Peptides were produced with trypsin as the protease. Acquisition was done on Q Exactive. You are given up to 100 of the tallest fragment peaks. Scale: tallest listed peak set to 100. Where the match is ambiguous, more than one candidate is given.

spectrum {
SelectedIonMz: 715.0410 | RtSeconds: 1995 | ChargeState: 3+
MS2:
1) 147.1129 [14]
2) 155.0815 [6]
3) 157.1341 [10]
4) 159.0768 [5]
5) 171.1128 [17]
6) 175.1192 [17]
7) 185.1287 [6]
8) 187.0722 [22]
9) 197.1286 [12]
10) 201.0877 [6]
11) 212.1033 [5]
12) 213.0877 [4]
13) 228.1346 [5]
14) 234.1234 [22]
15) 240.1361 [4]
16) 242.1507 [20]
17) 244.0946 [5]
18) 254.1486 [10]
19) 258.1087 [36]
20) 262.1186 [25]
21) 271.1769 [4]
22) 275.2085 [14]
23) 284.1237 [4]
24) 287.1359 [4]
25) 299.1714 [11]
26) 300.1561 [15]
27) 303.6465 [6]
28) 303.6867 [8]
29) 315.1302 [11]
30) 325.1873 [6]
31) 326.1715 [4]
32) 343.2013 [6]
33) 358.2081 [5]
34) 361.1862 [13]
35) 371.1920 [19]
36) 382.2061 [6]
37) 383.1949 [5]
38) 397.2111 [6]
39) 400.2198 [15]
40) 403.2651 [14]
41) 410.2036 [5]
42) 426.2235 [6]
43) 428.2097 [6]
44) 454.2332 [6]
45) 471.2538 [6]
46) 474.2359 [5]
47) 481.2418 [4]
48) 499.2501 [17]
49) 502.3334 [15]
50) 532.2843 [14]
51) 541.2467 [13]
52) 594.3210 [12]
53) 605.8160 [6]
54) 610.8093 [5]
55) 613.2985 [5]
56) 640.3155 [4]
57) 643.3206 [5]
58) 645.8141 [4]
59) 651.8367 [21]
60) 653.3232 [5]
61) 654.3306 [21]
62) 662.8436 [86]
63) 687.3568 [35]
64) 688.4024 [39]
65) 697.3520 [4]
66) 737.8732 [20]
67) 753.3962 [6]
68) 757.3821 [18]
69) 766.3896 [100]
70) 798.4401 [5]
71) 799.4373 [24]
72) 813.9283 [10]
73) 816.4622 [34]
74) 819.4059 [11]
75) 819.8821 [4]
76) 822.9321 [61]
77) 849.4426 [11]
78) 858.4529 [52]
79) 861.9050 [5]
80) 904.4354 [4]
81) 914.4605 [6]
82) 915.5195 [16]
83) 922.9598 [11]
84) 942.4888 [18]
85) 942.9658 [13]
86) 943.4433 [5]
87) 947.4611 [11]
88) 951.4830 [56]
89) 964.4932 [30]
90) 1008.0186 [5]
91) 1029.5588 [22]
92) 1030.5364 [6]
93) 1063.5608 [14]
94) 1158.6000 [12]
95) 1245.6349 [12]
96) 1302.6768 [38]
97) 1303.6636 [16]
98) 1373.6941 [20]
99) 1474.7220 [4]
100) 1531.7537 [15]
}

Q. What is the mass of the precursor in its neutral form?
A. A neutral mass of 2142.101 Da follows from (m/z − 1.00728) × 3.

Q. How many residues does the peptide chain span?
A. 22 amino acid residues.

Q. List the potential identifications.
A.
* GALGEALGTAGSENVQGEVQKK (99%)

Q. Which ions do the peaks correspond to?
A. y1 (147.11), y2 (275.21), y3 (403.27), y4 (502.33), y6 (688.40), y7 (816.46), y8 (915.52), y9 (1029.56), y10 (1158.60), y11 (1245.63), y12 (1302.68), y12²⁺ (651.84), y13 (1373.69), y13²⁺ (687.36), y14 (1474.72), y14²⁺ (737.87), y15 (1531.75), y15²⁺ (766.39), y16²⁺ (822.93), y17²⁺ (858.45), y18²⁺ (922.96), y19²⁺ (951.48), y20²⁺ (1008.02), b3 (242.15), b4 (299.17), b5 (428.21), b6 (499.25), y7-H2O (798.44), y7-NH3 (799.44), y7-NH3²⁺ (400.22), y12-NH3²⁺ (643.32), y15-H2O²⁺ (757.38), y16-H2O²⁺ (813.93), y17-H2O²⁺ (849.44), y18-NH3²⁺ (914.46), y19-H2O²⁺ (942.49), y19-NH3²⁺ (942.97), b5-H2O (410.20), b6-H2O (481.24), b7-H2O (594.32), a4 (271.18), a6 (471.25), int(AL-CO) (157.13), int(GT) (159.08), int(LG) (171.11), int(AL) (185.13), int(GE) (187.07), int(EA) (201.09), int(VQ) (228.13), int(EN) (244.09), int(GEA) (258.11), int(GTAG) (287.14), int(LGE) (300.16), int(QGE) (315.13), int(ALGE) (371.19)

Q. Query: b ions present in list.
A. b3, b4, b5 and b6.

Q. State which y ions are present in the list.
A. y1, y2, y3, y4, y6, y7, y8, y9, y10, y11, y12, y13, y14, y15, y16, y17, y18, y19 and y20.